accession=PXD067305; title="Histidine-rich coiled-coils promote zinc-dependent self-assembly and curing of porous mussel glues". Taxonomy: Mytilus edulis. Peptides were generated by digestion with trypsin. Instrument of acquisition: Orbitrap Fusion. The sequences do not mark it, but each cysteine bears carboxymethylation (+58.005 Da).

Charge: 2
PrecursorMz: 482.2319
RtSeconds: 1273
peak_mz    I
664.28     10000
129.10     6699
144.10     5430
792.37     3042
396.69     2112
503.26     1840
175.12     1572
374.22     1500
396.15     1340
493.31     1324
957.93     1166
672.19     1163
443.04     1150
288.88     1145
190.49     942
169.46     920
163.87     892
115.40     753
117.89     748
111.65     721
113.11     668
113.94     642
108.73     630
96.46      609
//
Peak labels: no assignments
Rank 1: no reliable match
Measured neutral mass: 962.449 Da